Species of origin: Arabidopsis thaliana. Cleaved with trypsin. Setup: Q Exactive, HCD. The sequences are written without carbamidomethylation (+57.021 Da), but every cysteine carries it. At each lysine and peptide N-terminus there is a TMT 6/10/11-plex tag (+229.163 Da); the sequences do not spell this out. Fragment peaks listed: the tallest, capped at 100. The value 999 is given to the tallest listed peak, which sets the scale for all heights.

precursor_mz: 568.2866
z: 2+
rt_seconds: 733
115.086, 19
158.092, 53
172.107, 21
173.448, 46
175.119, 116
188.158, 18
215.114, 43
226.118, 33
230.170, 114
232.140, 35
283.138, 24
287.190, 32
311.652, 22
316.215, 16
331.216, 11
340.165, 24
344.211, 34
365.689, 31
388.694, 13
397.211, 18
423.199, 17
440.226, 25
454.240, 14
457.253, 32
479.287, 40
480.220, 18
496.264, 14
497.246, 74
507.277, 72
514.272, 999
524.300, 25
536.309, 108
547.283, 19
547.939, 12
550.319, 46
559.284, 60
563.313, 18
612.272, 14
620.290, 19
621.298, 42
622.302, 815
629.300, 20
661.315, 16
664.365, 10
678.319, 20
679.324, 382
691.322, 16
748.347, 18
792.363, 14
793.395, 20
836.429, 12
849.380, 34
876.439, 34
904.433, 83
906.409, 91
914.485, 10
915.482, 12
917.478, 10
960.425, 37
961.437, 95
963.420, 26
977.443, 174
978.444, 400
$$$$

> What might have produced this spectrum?
GGYDGPQGR
Assignment confidence: 0.99

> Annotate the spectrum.
175.119 [y1 +R] | 232.140 [y2 +G] | 457.253 [y4 +PQ] | 514.272 [y5 +G] | 629.300 [y6 +D] | 792.363 [y7 +Y] | 849.380 [y8 +G] | 287.190 [b1 +G] | 344.211 [b2 +G] | 507.277 [b3 +Y] | 622.302 [b4 +D] | 679.324 [b5 +G] | 904.433 [b7 +PQ] | 158.092 [y1-NH3] | 215.114 [y2-NH3] | 440.226 [y4-NH3] | 497.246 [y5-NH3] | 612.272 [y6-NH3] | 661.315 [b5-H2O] | 316.215 [a2] | 876.439 [a7] | 559.284 [precursor-H2O^2] | 226.118 [internal PQ] | 283.138 [internal GPQ] | 230.170 [tag ion]

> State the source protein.
T4O12.22 (Q9LQR7), residues 267 to 275; the same sequence is also encoded elsewhere (other genes: 2).